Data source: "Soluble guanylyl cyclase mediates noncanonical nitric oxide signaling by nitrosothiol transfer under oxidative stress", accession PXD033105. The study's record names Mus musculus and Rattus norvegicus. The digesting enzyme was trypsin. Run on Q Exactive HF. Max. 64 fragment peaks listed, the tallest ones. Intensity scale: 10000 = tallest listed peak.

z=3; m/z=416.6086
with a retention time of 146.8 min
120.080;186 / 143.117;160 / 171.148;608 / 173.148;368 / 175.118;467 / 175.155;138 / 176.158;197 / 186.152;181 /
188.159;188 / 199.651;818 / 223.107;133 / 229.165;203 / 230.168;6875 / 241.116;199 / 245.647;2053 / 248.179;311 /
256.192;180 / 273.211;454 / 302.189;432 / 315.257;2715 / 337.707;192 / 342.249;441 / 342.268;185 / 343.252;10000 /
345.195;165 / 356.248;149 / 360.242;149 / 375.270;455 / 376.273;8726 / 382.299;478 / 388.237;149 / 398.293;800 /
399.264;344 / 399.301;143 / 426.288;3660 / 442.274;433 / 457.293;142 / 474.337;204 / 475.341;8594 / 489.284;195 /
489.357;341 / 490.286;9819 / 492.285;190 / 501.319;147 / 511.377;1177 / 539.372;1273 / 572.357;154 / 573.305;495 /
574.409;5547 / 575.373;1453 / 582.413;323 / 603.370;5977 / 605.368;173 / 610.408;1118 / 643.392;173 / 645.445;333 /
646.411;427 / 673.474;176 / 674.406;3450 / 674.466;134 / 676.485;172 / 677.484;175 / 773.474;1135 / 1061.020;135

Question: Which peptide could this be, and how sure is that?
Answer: [TMT6plex]-LM[Oxidation]LAVVK[TMT6plex] - very high

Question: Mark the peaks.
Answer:
whole tag	230.168
a1	315.257
b1	343.252
y1	376.273
b2-CH4SO	426.288
y2	475.341
b2	490.286
b3-CH4SO	539.372
y3	574.409
a3	575.373
b3	603.370
b4-CH4SO	610.408
y4	645.445
a4	646.411
b4	674.406
b5	773.474